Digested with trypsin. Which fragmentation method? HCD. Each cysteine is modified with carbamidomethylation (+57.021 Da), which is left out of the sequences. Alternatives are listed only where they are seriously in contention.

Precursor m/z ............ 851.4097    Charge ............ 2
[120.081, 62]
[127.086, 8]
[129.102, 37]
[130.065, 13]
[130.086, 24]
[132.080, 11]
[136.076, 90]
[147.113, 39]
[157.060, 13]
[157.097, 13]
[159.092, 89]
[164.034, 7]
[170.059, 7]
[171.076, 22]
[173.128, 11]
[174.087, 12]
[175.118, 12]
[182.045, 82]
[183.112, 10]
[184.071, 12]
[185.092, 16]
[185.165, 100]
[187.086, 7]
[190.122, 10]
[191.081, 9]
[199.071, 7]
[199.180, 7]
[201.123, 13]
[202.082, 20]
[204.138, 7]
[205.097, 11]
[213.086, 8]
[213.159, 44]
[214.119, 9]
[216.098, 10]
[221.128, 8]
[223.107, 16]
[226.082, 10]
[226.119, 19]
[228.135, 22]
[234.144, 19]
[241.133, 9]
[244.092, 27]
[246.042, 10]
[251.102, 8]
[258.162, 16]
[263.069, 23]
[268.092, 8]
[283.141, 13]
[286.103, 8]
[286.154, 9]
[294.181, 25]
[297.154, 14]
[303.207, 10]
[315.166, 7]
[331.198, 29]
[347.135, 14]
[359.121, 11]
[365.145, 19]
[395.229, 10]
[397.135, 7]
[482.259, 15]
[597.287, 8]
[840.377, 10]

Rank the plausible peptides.
VLNSYWVNEDSTFK
Probability: 0.99

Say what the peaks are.
immonium F 120.08
y_1-18 129.10
y_1-17 130.09
immonium Y 136.08
y_1 147.11
immonium W 159.09
NS-28 internal 174.09
NS-18 internal 184.07
a_2 185.17
NS internal 202.08
b_2 213.16
VN internal 214.12
NE-28 internal 216.10
SY-28 internal 223.11
NE-18 internal 226.08
LN internal 228.14
NE internal 244.09
SY internal 251.10
WV-28 internal 258.16
WV internal 286.15
y_2 294.18
LNS-18 internal 297.15
LNS internal 315.17
NSY-18 internal 347.14
NED internal 359.12
NSY internal 365.15
y_3 395.23
y_4 482.26
y_5 597.29
y_7 840.38

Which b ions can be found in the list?
b2.

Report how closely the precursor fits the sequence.
The calculated m/z comes out at 851.4096, for an error of +0.1 ppm.

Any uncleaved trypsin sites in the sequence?
None were missed.